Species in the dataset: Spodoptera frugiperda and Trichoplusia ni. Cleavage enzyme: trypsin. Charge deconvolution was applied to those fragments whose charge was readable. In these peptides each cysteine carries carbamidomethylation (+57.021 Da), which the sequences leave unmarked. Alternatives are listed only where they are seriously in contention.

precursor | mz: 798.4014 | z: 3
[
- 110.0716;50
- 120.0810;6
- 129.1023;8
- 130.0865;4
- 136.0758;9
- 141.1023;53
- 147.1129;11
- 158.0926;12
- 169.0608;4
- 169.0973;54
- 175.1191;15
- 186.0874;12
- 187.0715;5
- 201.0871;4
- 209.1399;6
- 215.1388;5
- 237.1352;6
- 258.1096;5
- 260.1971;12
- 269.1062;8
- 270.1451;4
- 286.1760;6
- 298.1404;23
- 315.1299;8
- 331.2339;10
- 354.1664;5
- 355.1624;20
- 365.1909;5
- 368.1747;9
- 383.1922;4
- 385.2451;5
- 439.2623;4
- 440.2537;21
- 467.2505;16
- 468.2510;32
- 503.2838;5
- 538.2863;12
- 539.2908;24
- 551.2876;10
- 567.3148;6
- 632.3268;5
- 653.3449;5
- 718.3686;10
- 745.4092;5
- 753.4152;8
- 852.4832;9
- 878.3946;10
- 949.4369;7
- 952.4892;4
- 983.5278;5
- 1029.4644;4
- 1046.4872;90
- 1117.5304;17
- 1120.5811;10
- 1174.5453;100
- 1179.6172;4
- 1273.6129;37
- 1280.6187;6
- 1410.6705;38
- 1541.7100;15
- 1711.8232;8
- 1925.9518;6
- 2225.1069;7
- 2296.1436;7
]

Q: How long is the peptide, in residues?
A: The peptide is 24 residues long.

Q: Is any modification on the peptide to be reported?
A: The answer is no.

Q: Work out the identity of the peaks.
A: y1 (175.1191); y7 (718.3686); y8 (878.3946); y9 (949.4369); y10 (1046.4872); y11 (1117.5304); y12 (1174.5453); y13 (1273.6129); y14 (1410.6705); y15 (1541.7100); y17 (1711.8232); y19 (1925.9518); y22 (2225.1069); y23 (2296.1436); b2 (169.0973); b3 (298.1404); b4 (355.1624); b5 (468.2510); b8 (753.4152); b9 (852.4832); b10 (983.5278); b11 (1120.5811); y1-NH3 (158.0926); y10-NH3 (1029.4644); b6-H2O (551.2876); a2 (141.1023); a3 (270.1451); a5 (440.2537); EG-H2O internal (169.0608); NA internal (186.0874); EG internal (187.0715); AE internal (201.0871); HV-CO internal (209.1399); LT internal (215.1388); HV internal (237.1352); AEG internal (258.1096); MH internal (269.1062); TLA internal (286.1760); HVGA internal (365.1909); VMH internal (368.1747); GLTL internal (385.2451); immonium H (110.0716)

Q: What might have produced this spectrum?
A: PAEGLTLAVMHVGAPACGMNAAVR
ID confidence: confident, 99%
Other candidates: nothing close

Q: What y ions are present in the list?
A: y1, y7, y8, y9, y10, y11, y12, y13, y14, y15, y17, y19, y22 and y23.

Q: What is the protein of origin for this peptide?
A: ATP-dependent 6-phosphofructokinase (LOC118270306, A0A2H1W9K4, Spodoptera frugiperda), residues 406 to 429; the same sequence is also encoded elsewhere (other genes: 1).

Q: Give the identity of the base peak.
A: The peak at m/z 1174.5453 is assigned to y12, which represents the last 12 residues (GAPACGMNAAVR), charge 1+.

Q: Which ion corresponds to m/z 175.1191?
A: m/z 175.1191 is due to y1, that is, the last residue (R), charge 1+.